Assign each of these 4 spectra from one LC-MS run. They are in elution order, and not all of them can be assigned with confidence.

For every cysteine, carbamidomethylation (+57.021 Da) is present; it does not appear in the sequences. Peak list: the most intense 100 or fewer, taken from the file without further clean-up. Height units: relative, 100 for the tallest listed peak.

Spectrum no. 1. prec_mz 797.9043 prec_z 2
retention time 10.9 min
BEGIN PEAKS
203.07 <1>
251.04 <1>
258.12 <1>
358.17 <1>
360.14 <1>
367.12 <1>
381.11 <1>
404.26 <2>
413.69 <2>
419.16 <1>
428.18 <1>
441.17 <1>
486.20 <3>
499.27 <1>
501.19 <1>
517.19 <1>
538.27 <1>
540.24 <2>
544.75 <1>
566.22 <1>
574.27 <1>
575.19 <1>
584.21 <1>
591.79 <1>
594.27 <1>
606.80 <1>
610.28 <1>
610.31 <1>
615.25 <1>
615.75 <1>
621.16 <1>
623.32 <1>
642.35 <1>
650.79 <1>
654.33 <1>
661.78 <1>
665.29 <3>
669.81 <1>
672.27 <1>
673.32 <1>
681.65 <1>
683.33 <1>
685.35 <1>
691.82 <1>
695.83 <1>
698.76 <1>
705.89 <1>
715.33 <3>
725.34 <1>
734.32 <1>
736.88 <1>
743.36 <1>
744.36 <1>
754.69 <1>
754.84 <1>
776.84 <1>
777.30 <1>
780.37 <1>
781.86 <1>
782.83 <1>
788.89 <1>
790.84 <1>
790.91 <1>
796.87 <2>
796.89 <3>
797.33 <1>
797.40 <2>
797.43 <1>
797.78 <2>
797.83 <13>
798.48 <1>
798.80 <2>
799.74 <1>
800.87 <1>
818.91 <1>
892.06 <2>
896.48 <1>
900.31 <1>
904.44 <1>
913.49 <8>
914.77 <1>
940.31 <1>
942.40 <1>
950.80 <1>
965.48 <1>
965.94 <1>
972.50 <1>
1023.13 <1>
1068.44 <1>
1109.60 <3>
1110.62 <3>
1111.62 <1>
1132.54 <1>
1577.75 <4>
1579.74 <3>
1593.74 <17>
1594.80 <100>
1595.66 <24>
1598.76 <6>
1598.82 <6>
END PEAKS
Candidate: DAQGNPVPPLSDKEK (possible)
Measured neutral mass: 1593.794 Da
Ions assigned: 404.26 (y3), 913.49 (y8), 1109.60 (y10), 486.20 (b5), 896.48 (y8-NH3), 566.22 (b6-NH3), 665.29 (b7-NH3), 788.89 (precursor-H2O^2+), 1594.80 (precursor)

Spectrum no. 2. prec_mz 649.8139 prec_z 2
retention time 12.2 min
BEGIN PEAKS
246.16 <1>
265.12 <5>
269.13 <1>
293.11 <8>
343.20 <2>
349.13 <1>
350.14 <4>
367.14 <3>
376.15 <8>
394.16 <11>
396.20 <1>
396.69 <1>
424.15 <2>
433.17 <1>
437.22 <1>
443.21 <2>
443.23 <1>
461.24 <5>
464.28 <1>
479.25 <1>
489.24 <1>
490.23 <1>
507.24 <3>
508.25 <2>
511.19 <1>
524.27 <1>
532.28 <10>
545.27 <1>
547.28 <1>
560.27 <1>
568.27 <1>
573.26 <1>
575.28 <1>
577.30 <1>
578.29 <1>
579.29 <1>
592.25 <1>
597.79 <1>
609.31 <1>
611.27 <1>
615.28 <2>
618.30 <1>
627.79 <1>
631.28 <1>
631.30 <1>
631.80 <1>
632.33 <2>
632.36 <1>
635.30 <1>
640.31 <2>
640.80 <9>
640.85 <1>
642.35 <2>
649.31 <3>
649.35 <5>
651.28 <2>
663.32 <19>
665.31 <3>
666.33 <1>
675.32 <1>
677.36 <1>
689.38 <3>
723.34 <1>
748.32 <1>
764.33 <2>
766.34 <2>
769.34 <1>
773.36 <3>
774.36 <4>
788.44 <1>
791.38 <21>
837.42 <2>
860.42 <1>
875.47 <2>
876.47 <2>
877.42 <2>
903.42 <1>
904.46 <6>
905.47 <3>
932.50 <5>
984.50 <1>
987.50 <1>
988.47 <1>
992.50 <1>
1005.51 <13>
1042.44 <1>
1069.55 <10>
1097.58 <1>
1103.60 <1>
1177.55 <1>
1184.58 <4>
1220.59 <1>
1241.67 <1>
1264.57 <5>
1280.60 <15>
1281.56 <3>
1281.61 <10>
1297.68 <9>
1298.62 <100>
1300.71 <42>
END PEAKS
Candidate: NDHGSVLCAGLR (probable)
Chemical formula: C52H87N19O18S | Calculated mass: 1297.6197 Da | Mass error: -5.0 ppm | Matched intensity: 34% | Bond coverage: 7 of 11 | Measured neutral mass: 1297.613 Da
Ions assigned: 689.38 (y6), 788.44 (y7), 875.47 (y8), 932.50 (y9), 1069.55 (y10), 1184.58 (y11), 367.14 (b3), 424.15 (b4), 511.19 (b5), 723.34 (b7), 349.13 (b3-H2O), 592.25 (b6-H2O), 640.80 (precursor-H2O^2+), 1298.62 (precursor), 876.47 (y8 M+1)
Probably co-isolated: YETIQMANTAR [z=2] - 293.11 (b2), 394.16 (b3), 461.24 (y4), 507.24 (b4), 532.28 (y5), 635.30 (b5), 663.32 (y6), 766.34 (b6), 791.38 (y7), 904.46 (y8), 1005.51 (y9)

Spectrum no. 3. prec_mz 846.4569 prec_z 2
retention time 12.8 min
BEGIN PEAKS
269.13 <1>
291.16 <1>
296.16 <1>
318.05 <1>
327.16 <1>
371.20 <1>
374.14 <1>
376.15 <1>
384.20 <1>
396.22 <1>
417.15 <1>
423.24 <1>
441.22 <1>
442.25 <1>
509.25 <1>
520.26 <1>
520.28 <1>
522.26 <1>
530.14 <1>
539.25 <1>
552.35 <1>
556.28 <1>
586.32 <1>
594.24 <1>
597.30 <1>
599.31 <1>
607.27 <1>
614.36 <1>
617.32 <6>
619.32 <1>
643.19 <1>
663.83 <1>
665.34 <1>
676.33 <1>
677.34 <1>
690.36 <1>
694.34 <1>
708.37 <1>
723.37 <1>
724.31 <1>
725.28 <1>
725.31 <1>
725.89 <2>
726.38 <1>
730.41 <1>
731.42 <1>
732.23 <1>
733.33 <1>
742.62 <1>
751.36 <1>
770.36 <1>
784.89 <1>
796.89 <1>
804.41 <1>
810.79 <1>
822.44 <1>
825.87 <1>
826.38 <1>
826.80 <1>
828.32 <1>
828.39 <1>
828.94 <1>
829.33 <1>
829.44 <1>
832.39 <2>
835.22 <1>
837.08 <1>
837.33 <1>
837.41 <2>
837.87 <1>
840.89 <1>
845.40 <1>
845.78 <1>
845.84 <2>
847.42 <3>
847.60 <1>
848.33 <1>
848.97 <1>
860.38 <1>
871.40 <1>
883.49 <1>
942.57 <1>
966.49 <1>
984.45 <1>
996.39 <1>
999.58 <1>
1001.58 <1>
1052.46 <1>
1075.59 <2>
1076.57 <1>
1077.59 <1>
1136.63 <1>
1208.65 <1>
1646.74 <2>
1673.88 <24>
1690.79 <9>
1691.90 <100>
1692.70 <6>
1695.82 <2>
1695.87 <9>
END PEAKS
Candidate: QIAQDHGVIIPAGTSGK (possible)
Measured neutral mass: 1690.899 Da
Ions assigned: 291.16 (y3), 520.28 (y6), 617.32 (y7), 730.41 (y8), 942.57 (y10), 999.58 (y11), 1136.63 (y12), 690.36 (y14^2+), 725.89 (y15^2+), 556.28 (b5), 1075.59 (b10), 599.31 (y7-H2O), 296.16 (b3-NH3), 423.24 (b4-H2O), 539.25 (b5-NH3), 733.33 (b7-NH3), 832.39 (b8-NH3), 1691.90 (precursor), 726.38 (y15^2+ M+1)

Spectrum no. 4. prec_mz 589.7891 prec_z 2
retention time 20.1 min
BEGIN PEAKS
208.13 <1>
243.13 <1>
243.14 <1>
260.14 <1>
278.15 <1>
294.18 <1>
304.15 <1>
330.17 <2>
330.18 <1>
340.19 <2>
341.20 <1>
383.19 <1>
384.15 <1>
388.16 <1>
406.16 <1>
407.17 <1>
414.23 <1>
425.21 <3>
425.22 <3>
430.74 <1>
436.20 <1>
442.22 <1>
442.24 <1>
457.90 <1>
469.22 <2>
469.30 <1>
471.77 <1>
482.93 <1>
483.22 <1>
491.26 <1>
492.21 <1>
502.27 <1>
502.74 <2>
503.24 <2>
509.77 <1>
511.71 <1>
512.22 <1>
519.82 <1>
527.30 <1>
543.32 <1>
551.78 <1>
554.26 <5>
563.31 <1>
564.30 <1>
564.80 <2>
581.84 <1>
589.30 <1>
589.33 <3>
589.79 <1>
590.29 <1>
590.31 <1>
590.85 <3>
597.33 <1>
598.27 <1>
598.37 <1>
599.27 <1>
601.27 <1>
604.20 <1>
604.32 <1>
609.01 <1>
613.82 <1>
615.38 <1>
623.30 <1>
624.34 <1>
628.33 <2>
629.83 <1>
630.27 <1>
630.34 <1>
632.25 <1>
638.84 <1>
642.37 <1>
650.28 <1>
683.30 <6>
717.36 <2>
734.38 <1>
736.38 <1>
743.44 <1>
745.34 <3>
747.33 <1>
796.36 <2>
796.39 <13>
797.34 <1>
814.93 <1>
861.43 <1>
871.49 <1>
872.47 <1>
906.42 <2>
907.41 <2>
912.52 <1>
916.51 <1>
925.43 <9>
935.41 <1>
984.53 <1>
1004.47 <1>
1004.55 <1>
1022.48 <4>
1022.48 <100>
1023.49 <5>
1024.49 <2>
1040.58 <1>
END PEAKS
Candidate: GVPEIEEFMK (confident)
Chemical formula: C53H83N11O17S | Calculated mass: 1177.5689 Da | Mass error: -4.5 ppm | Matched intensity: 65% | Bond coverage: 7 of 9 | Measured neutral mass: 1177.564 Da
Ions assigned: 278.15 (y2), 425.22 (y3), 554.26 (y4), 683.30 (y5), 796.39 (y6), 925.43 (y7), 1022.48 (y8), 383.19 (b4), 907.41 (y7-H2O), 1004.47 (y8-H2O), 502.74 (y8-H2O^2+), 589.79 (precursor^2+), 340.19 (PEI internal), 598.27 (PEIEE internal), 745.34 (PEIEEF internal), 503.24 (y8-H2O^2+ M+1), 1023.49 (y8 M+1), 1024.49 (y8 M+2)

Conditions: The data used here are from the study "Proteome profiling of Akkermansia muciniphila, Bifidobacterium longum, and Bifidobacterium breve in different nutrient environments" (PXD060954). Organism: Akkermansia muciniphila ATCC BAA-835. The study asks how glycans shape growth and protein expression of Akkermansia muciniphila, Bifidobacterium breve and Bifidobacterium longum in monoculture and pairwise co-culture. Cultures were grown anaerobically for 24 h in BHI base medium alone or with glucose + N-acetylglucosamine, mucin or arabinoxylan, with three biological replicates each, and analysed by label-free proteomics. Recorded for this sample: strain: ATCC BAA-835; treatment: monoculture; medium: BHI base medium; material: cell pellet; time: 24 h. The enzyme used for digestion was trypsin. The peptides were measured on timsTOF Pro.